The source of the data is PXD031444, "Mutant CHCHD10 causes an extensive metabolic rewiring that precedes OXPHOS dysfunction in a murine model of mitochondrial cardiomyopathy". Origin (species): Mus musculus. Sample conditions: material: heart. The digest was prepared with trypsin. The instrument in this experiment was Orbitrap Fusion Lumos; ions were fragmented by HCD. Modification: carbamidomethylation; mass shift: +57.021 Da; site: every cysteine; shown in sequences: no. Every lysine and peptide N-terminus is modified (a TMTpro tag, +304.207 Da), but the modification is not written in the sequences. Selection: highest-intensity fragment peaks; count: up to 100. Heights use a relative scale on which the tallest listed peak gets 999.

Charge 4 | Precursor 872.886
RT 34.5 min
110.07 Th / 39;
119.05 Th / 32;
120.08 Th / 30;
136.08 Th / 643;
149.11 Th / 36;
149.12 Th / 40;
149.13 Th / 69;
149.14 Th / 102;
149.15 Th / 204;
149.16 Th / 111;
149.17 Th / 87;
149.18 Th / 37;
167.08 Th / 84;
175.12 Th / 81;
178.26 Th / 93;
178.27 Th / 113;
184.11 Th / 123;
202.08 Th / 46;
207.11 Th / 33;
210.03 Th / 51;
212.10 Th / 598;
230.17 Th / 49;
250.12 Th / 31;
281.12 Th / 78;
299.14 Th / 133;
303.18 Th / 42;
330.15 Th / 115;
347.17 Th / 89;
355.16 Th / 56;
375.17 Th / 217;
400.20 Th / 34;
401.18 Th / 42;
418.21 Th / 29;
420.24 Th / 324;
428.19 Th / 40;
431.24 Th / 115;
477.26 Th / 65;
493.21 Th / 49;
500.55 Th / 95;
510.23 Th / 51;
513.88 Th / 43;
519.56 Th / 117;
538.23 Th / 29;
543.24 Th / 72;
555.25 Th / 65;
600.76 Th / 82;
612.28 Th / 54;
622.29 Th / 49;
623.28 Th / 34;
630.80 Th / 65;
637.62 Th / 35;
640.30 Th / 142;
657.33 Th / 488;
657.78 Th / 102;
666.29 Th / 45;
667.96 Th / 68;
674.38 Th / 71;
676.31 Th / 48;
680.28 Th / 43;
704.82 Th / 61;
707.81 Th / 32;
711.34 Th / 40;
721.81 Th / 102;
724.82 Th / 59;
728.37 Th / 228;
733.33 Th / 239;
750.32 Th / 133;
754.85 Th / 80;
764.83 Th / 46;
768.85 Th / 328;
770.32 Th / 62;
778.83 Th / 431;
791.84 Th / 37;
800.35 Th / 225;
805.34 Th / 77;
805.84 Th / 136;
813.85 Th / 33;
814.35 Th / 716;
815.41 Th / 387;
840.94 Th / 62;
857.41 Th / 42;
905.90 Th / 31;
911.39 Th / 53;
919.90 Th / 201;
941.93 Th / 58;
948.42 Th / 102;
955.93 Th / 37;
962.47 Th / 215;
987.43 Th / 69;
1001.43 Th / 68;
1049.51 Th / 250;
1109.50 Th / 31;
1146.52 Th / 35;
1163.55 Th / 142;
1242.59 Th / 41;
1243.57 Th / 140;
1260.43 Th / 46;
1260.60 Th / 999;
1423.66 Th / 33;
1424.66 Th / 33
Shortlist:
- DGPM(+15.99)CMHDNQGGAPNYYPNSFSAPEQQR: possible, 60%
- DGPMCM(+15.99)HDNQGGAPNYYPNSFSAPEQQR: unlikely, 30%
Same sequence; the site is what is uncertain.
Protein's organism: Mus musculus
Peak labels for the first candidate:
110.07  imm. H
120.08  imm. F
136.08  imm. Y
175.12  y1
281.12  internal PNS-H2O
299.14  internal PNS
303.18  y2
355.16  internal PEQ
375.17  internal PNY
420.24  b1
431.24  y3
477.26  b2
538.23  internal PNYY
622.29  y11-NH3 2+
630.80  y11 2+
640.30  y5-NH3
657.33  y5
711.34  y6-NH3
728.37  y6
815.41  y7
948.42  b6-CH4SO
962.47  y8
1049.51  y9
1146.52  y10-NH3
1163.55  y10
1242.59  y11-H2O
1243.57  y11-NH3
1260.60  y11
1423.66  y12
1424.66  y12 13C